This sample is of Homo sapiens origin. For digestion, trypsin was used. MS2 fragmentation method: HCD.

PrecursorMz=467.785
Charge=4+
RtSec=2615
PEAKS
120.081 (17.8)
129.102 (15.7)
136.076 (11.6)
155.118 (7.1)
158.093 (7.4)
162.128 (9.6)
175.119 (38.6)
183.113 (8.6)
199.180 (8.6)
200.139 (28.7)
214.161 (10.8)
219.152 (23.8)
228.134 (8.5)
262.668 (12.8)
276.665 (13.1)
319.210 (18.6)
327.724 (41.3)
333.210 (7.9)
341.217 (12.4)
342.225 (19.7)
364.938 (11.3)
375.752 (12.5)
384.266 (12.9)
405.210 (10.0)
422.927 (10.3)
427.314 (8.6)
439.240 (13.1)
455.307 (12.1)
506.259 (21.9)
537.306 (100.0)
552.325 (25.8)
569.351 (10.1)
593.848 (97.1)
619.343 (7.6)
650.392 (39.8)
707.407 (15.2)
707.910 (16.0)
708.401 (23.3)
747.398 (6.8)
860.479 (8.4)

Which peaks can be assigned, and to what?
175.119 y1 +R
405.210 y3 +TE
506.259 y4 +T
619.343 y5 +L
747.398 y6 +Q
860.479 y7 +L
537.306 y9(2+) +GR
593.848 y10(2+) +I
650.392 y11(2+) +L
707.407 y12(2+) +N
342.225 b3 +RGK
455.307 b4 +I
569.351 b5 +N
158.093 y1-NH3
219.152 b4-H2O(2+)
552.325 b5-NH3
276.665 b5-NH3(2+)
333.210 b6-NH3(2+)
427.314 a4
200.139 internal IN-CO
228.134 internal IN
341.217 internal INL
707.910 y12(2+) isotope

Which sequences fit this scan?
RGKINLIGRLQLTTER
Assignment confidence: near certain

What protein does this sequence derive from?
Cullin-5 (CUL5, Q93034), residues 683 to 698.

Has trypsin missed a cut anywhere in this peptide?
Missed cleavage count: 3; located after R1, K3 and R9.